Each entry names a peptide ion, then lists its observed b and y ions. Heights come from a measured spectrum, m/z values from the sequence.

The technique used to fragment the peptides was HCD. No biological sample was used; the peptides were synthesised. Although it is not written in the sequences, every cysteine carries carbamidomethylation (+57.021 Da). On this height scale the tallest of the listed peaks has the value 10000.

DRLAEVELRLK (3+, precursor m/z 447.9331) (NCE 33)
147.113 / 1510 y1
228.632 / 129 b4^2
260.197 / 534 y2
265.195 / 1456 y4^2
272.135 / 823 b2
293.153 / 912 b5^2
329.716 / 613 y5^2
342.687 / 143 b6^2
379.250 / 1370 y6^2
385.219 / 1161 b3
407.209 / 69 b7^2
416.298 / 1232 y3
443.771 / 141 y7^2
456.257 / 4016 b4
479.290 / 147 y8^2
529.382 / 4827 y4
535.832 / 104 y9^2
541.801 / 1631 b9^2
585.299 / 10000 b5
598.343 / 550 b10^2
658.425 / 5708 y5
684.367 / 1814 b6
757.493 / 1107 y6
813.410 / 644 b7
886.536 / 177 y7
926.494 / 47 b8

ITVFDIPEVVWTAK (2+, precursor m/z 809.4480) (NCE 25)
147.113 / 42 y1
215.139 / 1087 b2
218.150 / 106 y2
314.207 / 518 b3
319.198 / 279 y3
461.276 / 288 b4
465.258 / 215 y8^2
505.277 / 647 y4
521.800 / 47 y9^2
576.303 / 1799 b5
604.345 / 338 y5
652.848 / 46 y11^2
689.387 / 980 b6
702.382 / 329 y12^2
703.414 / 149 y6
752.906 / 147 y13^2
832.456 / 197 y7
929.509 / 10000 y8
1042.593 / 1405 y9
1113.619 / 39 b10
1157.620 / 2549 y10
1299.698 / 43 b11
1304.688 / 3467 y11
1403.757 / 1162 y12
1504.805 / 183 y13

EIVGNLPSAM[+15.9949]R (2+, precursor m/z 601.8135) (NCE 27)
175.119 / 201 y1
243.134 / 2861 b2
289.142 / 323 y5^2
322.154 / 192 y2
342.202 / 427 b3
345.684 / 57 y6^2
393.191 / 148 y3
399.224 / 189 b4
402.705 / 97 y7^2
431.216 / 52 y8^2
480.223 / 450 y4
480.750 / 991 y9^2
513.267 / 2192 b5
537.292 / 88 y10^2
577.276 / 10000 y5
626.351 / 974 b6
690.360 / 1595 y6
804.403 / 1068 y7
861.425 / 4619 y8
960.493 / 3049 y9

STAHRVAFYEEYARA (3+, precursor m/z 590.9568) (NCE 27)
189.087 / 1888 b2
246.156 / 645 y2
277.146 / 841 b5^2
317.193 / 970 y3
326.680 / 1313 b6^2
362.198 / 5874 b7^2
435.733 / 6450 b8^2
451.206 / 1256 y7^2
480.257 / 3872 y4
517.264 / 2788 b9^2
581.786 / 4709 b10^2
609.299 / 5522 y5
646.307 / 1918 b11^2
687.844 / 1932 y11^2
723.390 / 1936 b7
738.342 / 6396 y6
756.373 / 4619 y12^2
791.892 / 10000 y13^2
870.458 / 3503 b8
901.405 / 3914 y7
1048.473 / 1863 y8

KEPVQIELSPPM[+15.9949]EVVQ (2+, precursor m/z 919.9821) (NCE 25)
147.076 / 1194 y1
246.145 / 1604 y2
258.145 / 423 b2
345.213 / 200 y3
454.266 / 772 b4
474.256 / 150 y4
561.314 / 130 b10^2
582.325 / 950 b5
609.840 / 130 b11^2
683.358 / 756 b12^2
695.409 / 2654 b6
718.344 / 463 y6
747.879 / 4963 b13^2
797.413 / 10000 b14^2
815.397 / 7056 y7
824.451 / 1365 b7
846.948 / 7026 b15^2
902.429 / 2147 y8
937.535 / 3215 b8
1015.513 / 334 y9
1024.567 / 7798 b9
1121.620 / 316 b10
1144.555 / 482 y10
1257.640 / 147 y11
1365.708 / 230 b12
1494.751 / 142 b13
1593.819 / 133 b14

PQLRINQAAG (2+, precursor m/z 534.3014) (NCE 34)
147.076 / 1824 y2
218.114 / 335 y3
226.119 / 2257 b2
304.698 / 102 b5^2
339.203 / 355 b3
346.172 / 82 y4
361.719 / 1592 b6^2
425.748 / 10000 b7^2
460.215 / 50 y5
461.267 / 3672 b8^2
495.304 / 1075 b4
496.785 / 439 b9^2
608.388 / 518 b5
722.431 / 1862 b6
729.400 / 393 y7
842.484 / 1571 y8
850.489 / 1919 b7
921.526 / 1370 b8
970.543 / 1000 y9

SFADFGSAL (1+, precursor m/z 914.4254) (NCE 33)
132.102 / 344 y1
203.139 / 944 y2
235.108 / 10000 b2
290.171 / 316 y3
306.145 / 3333 b3
347.193 / 256 y4
421.172 / 5718 b4
494.261 / 536 y5
568.240 / 730 b5
609.288 / 83 y6
625.262 / 536 b6
712.294 / 415 b7
783.331 / 186 b8

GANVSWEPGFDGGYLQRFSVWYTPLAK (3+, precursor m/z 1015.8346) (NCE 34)
129.066 / 1214 b2
147.113 / 1149 y1
218.150 / 2482 y2
243.109 / 5410 b3
331.234 / 590 y3
342.177 / 1420 b4
428.287 / 10000 y4
429.209 / 1018 b5
529.334 / 2255 y5
615.289 / 540 b6
692.398 / 837 y6
744.331 / 956 b7
878.477 / 1230 y7
943.502 / 2739 y16^2
1001.015 / 927 y17^2
1103.060 / 435 y19^2
1151.586 / 6089 y20^2
1216.108 / 790 y21^2
1309.147 / 529 y22^2
1352.663 / 571 y23^2

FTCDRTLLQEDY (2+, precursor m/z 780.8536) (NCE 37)
182.081 / 10000 y1
249.123 / 1995 b2
297.108 / 4324 y2
680.282 / 2690 b5
781.330 / 2634 b6
894.414 / 6509 b7
1007.498 / 6641 b8
1135.556 / 3601 b9
1152.553 / 874 y9
1264.599 / 1168 b10
1312.584 / 1493 y10
1379.626 / 1459 b11

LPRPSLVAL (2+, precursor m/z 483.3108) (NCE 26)
132.102 / 3235 y1
203.139 / 5840 y2
211.144 / 21 b2
276.169 / 46 b5^2
302.207 / 238 y3
332.711 / 443 b6^2
367.245 / 302 b3
382.245 / 1969 b7^2
417.763 / 1952 b8^2
426.769 / 120 y8^2
551.330 / 327 b5
599.376 / 70 y6
664.414 / 5005 b6
755.477 / 114 y7
763.482 / 10000 b7
834.520 / 4536 b8
852.530 / 381 y8

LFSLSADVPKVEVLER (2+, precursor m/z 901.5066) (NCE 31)
175.119 / 828 y1
261.160 / 1471 b2
304.162 / 126 y2
348.192 / 2172 b3
485.290 / 645 y8^2
516.314 / 689 y4
548.308 / 131 b5
627.856 / 543 y11^2
645.357 / 421 y5
671.372 / 1282 y12^2
727.914 / 845 y13^2
734.372 / 771 b7
744.425 / 568 y6
771.430 / 2253 y14^2
833.440 / 179 b8
844.965 / 864 y15^2
872.520 / 190 y7
969.573 / 10000 y8
1068.641 / 2091 y9
1183.668 / 2367 y10
1254.705 / 1897 y11
1341.737 / 2986 y12
1454.821 / 183 y13
1541.853 / 717 y14

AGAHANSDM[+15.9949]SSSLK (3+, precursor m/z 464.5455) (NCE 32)
129.066 / 2194 b2
147.113 / 5205 y1
260.197 / 1718 y2
305.141 / 1533 b7^2
337.162 / 2612 b4
347.229 / 2634 y3
362.654 / 3728 b8^2
408.199 / 2444 b5
434.261 / 5718 y4
521.293 / 10000 y5
522.242 / 2230 b6
660.796 / 1595 y13^2
668.328 / 4058 y6
724.301 / 4795 b8